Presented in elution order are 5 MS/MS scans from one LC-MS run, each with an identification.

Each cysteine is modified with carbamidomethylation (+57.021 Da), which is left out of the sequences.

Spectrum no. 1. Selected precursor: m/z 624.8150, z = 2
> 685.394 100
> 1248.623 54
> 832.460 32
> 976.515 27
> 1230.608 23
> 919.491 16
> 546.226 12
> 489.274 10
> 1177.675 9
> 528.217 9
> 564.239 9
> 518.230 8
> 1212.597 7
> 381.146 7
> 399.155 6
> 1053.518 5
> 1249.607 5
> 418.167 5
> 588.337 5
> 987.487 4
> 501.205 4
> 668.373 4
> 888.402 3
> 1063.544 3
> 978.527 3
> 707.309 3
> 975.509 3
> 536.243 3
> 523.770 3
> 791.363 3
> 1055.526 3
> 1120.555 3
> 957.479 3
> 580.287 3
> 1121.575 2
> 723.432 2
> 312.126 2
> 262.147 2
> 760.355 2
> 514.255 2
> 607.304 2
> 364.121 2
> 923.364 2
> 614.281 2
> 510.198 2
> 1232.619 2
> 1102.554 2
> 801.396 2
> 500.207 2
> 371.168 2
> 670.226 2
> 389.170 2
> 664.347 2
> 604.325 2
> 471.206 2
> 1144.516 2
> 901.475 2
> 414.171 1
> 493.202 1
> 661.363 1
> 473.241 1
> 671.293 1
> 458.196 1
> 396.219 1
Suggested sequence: AGGSGSFPVQVSR
Assignment confidence: 0.99
Other contenders: none found
Modifications: none
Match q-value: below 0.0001
Stretches of unproven order: A1-G2, S12-R13
Identified fragments: 262.147 y2, 489.274 y4, 588.337 y5, 685.394 y6, 832.460 y7, 919.491 y8, 976.515 y9, 1063.544 y10, 1120.555 y11, 564.239 b7, 760.355 b9, 888.402 b10, 987.487 b11, 668.373 y6-NH3, 901.475 y8-H2O, 1102.554 y11-H2O, 580.287 y12-H2O²⁺, 312.126 b5-H2O, 399.155 b6-H2O, 546.226 b7-H2O, 536.243 a7, 1248.623 precursor

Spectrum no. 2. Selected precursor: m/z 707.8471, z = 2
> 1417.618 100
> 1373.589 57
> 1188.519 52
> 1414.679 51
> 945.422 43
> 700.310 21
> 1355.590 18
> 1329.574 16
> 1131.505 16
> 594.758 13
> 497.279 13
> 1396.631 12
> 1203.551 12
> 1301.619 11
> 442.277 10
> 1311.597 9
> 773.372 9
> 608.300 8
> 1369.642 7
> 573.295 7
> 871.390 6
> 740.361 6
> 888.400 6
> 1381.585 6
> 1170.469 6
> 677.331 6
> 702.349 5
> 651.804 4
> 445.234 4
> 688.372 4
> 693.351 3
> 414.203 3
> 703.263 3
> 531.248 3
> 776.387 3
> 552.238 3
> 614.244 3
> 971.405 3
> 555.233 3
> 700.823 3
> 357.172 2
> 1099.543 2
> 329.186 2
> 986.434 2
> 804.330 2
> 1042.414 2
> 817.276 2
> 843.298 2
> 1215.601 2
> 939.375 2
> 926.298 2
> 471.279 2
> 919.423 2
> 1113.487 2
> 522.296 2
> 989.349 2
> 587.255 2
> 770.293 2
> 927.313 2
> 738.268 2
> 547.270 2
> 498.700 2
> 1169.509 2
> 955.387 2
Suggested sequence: ILGWGDAEQNPSK
Assignment confidence: 0.99
Other contenders: none found
Modifications: none
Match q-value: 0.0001
Stretches of unproven order: N10-K13
Identified fragments: 445.234 y4, 573.295 y5, 702.349 y6, 773.372 y7, 888.400 y8, 945.422 y9, 1131.505 y10, 1188.519 y11, 594.758 y11²⁺, 1301.619 y12, 871.390 y8-NH3, 1113.487 y10-H2O, 1414.679 precursor

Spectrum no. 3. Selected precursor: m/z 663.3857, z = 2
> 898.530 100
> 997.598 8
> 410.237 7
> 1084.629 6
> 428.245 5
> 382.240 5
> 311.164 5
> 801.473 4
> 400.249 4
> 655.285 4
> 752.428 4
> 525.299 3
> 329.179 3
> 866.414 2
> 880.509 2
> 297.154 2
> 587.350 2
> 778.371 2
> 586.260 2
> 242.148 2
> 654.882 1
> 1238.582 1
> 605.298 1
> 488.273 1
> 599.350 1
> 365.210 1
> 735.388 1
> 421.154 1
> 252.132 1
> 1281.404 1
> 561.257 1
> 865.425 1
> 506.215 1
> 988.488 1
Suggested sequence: AGLSVPTIVNQVK
Assignment confidence: 0.99
Other contenders: none found
Modifications: none
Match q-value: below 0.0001
Stretches of unproven order: A1-L3, T7-I8, N10-K13
Identified fragments: 488.273 y4, 587.350 y5, 801.473 y7, 898.530 y8, 997.598 y9, 1084.629 y10, 242.148 b3, 329.179 b4, 428.245 b5, 525.299 b6, 880.509 y8-H2O, 410.237 b5-H2O, 400.249 a5, 654.882 precursor-NH3²⁺

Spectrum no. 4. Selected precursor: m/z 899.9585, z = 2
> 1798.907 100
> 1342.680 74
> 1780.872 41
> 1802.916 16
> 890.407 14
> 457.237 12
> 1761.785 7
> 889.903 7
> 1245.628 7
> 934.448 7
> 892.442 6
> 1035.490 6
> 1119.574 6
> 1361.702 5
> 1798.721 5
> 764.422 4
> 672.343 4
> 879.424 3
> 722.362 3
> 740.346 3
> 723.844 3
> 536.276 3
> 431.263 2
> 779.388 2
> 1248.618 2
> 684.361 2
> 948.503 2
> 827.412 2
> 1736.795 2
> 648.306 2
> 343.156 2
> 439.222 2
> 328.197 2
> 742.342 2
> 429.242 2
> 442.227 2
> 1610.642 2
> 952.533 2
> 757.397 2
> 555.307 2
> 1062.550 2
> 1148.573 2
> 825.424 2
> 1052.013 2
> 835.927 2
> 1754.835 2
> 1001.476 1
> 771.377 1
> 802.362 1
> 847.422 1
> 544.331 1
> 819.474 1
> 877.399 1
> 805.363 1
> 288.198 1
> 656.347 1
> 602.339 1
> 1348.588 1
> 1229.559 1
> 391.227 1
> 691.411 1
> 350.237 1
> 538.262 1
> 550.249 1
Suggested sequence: AGLNTPPLTSEDLSDLR
Assignment confidence: 0.99
Other contenders: none found
Modifications: none
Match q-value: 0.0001
Stretches of unproven order: A1-G2, E11-D15, L16-R17
Identified fragments: 288.198 y2, 847.422 y7, 934.448 y8, 1035.490 y9, 1148.573 y10, 1245.628 y11, 1342.680 y12, 722.362 y13²⁺, 779.388 y14²⁺, 835.927 y15²⁺, 457.237 b5, 764.422 b8, 827.412 y15-NH3²⁺, 439.222 b5-H2O, 536.276 b6-H2O, 429.242 a5, 1798.907 precursor

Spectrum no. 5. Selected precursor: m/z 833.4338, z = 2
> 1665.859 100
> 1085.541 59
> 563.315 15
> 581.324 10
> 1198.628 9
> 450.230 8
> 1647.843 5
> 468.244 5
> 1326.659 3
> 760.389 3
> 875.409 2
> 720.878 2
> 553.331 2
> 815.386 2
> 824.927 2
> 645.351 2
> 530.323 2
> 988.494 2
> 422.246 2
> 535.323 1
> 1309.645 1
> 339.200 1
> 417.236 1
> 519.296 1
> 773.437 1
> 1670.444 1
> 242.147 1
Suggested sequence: EPLQLPLDDDIIER
Assignment confidence: 0.99
Other contenders: none found
Modifications: none
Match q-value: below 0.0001
Stretches of unproven order: E1-Q4, I11-R14
Identified fragments: 530.323 y4, 645.351 y5, 760.389 y6, 875.409 y7, 988.494 y8, 1085.541 y9, 1198.628 y10, 468.244 b4, 581.324 b5, 1309.645 y11-NH3, 450.230 b4-H2O, 563.315 b5-H2O, 553.331 a5, 824.927 precursor-NH3²⁺, 1665.859 precursor, 242.147 internal-LQ, 339.200 internal-PLQ

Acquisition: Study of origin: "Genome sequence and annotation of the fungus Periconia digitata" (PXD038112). Sampled organism(s): Periconia digitata. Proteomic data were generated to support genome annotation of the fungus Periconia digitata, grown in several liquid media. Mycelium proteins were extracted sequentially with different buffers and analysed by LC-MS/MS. Experimental condition: strain: Y3 (CNCM I-4278); material: mycelium. Enzyme used for proteolysis: trypsin. The instrument used was timsTOF Pro.